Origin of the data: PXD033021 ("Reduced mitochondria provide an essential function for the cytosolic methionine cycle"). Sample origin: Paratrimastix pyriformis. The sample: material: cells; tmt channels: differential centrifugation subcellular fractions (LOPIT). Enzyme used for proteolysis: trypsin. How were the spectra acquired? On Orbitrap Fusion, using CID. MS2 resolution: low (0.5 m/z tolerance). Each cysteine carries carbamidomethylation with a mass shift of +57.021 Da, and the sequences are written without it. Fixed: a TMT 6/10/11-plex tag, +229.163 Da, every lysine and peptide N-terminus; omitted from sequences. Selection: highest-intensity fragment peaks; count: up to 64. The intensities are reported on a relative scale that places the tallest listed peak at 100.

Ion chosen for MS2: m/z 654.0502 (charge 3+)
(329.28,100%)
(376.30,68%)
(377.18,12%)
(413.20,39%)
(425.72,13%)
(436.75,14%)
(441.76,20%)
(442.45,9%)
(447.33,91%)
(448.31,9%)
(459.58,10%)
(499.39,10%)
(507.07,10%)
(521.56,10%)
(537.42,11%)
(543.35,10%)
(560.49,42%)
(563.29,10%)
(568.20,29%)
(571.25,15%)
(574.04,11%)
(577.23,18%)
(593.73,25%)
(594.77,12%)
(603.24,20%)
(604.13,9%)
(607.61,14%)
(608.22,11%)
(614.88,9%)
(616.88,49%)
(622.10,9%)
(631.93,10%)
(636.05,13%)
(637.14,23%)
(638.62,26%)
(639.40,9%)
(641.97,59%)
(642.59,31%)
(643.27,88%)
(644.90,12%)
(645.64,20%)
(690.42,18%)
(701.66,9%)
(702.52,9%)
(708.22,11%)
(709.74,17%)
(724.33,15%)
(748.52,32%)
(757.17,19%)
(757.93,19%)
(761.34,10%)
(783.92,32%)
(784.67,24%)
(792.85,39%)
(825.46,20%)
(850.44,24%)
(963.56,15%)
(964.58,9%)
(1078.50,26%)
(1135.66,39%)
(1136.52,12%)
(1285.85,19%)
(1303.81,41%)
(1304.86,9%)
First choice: ALYLCLDGPAPLAK, very high
Mods: only the fixed ones | Molecular formula: C85[13C]8H152N18[15N]2O23S | Calculated mass: 1959.1269 Da | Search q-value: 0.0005 | Protein: 5'-3' exoribonuclease 1 (PAPYR_4387, A0ABQ8UK96) | Species: Paratrimastix pyriformis | Residues the ladder does not order: A1-Y3
Peak annotations:
(329.28,100%) y4^2
(376.30,68%) y1
(377.18,12%) y1 iso1
(413.20,39%) y6^2
(425.72,13%) unassigned
(436.75,14%) unassigned
(441.76,20%) y7^2
(442.45,9%) unassigned
(447.33,91%) y2
(448.31,9%) y2 iso1
(459.58,10%) unassigned
(499.39,10%) y8^2
(507.07,10%) unassigned
(521.56,10%) unassigned
(537.42,11%) unassigned
(543.35,10%) y3-NH3
(560.49,42%) y3
(563.29,10%) unassigned
(568.20,29%) b8^2
(571.25,15%) unassigned
(574.04,11%) unassigned
(577.23,18%) b3
(593.73,25%) unassigned
(594.77,12%) unassigned
(603.24,20%) unassigned
(604.13,9%) unassigned
(607.61,14%) unassigned
(608.22,11%) unassigned
(614.88,9%) unassigned
(616.88,49%) b9^2
(622.10,9%) unassigned
(631.93,10%) unassigned
(636.05,13%) y10^2
(637.14,23%) unassigned
(638.62,26%) unassigned
(639.40,9%) unassigned
(641.97,59%) unassigned
(642.59,31%) unassigned
(643.27,88%) b10-H2O^2
(644.90,12%) unassigned
(645.64,20%) unassigned
(690.42,18%) b4
(701.66,9%) unassigned
(702.52,9%) unassigned
(708.22,11%) unassigned
(709.74,17%) unassigned
(724.33,15%) unassigned
(748.52,32%) b12-H2O^2
(757.17,19%) unassigned
(757.93,19%) unassigned
(761.34,10%) unassigned
(783.92,32%) b13-H2O^2
(784.67,24%) unassigned
(792.85,39%) b13^2
(825.46,20%) y6
(850.44,24%) b5
(963.56,15%) b6
(964.58,9%) b6 iso1
(1078.50,26%) b7
(1135.66,39%) b8
(1136.52,12%) b8 iso1
(1285.85,19%) unassigned
(1303.81,41%) b10
(1304.86,9%) b10 iso1